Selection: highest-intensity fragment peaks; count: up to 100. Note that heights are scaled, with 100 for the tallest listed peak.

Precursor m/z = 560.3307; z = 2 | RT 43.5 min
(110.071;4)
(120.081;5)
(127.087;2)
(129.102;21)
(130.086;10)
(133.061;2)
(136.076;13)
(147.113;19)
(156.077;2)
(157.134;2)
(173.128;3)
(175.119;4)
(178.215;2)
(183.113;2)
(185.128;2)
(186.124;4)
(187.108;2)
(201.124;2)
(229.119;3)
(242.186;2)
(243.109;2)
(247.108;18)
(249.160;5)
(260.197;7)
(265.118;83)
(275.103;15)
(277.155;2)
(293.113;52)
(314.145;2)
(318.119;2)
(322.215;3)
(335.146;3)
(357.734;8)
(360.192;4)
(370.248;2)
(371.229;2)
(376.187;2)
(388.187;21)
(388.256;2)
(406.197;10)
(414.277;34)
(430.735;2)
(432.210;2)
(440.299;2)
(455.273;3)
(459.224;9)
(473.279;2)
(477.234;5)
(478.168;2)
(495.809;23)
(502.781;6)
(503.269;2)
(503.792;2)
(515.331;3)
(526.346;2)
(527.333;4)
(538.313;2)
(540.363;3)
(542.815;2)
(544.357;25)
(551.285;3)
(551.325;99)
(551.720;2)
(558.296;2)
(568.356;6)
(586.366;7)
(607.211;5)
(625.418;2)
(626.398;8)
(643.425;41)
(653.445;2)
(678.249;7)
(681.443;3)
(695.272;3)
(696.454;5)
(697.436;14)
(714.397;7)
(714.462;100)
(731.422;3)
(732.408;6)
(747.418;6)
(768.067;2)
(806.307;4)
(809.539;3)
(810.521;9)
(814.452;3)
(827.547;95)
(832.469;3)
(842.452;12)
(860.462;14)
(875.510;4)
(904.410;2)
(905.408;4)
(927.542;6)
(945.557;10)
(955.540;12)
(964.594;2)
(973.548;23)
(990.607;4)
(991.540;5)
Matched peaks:
147.113: y1 +K
260.197: y2 +L
388.256: y3 +Q
544.357: y4 +R
643.425: y5 +V
322.215: y5 2+
714.462: y6 +A
357.734: y6 2+
827.547: y7 +L
414.277: y7 2+
990.607: y8 +Y
495.809: y8 2+
293.113: b2 +EY
406.197: b3 +L
477.234: b4 +A
732.408: b6 +VR
860.462: b7 +Q
430.735: b7 2+
973.548: b8 +L
129.102: y1-H2O
130.086: y1-NH3
242.186: y2-H2O
370.248: y3-H2O
371.229: y3-NH3
526.346: y4-H2O
527.333: y4-NH3
626.398: y5-NH3
697.436: y6-NH3
810.521: y7-NH3
275.103: b2-H2O
388.187: b3-H2O
459.224: b4-H2O
558.296: b5-H2O
714.397: b6-H2O
842.452: b7-H2O
955.540: b8-H2O
265.118: a2
832.469: a7
945.557: a8
551.325: p-H2O 2+
157.134: int(LA-CO)
185.128: int(LA)
249.160: int(YL-CO)
277.155: int(YL)
440.299: int(LAVR)
455.273: int(AVRQ)
136.076: imm. Y
Sequence: EYLAVRQLK
Probability: 0.99
Close rivals: -
Matched intensity: 82%
Backbone bonds with an ion: 8 of 8
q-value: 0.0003
Source protein: Lon protease homolog 2, peroxisomal (LONP2, Q86WA8)
Protein positions: 355-363
Order not fixed by the main ion series: none

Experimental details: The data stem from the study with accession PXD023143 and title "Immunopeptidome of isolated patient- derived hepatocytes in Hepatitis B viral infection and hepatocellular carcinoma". Sample organism: Homo sapiens. Sample details: extract: HLA-I bound peptides (immunoprecipitation). The peptides were analyzed without enzymatic digestion. Instrument: Orbitrap Fusion Lumos; fragmentation: HCD.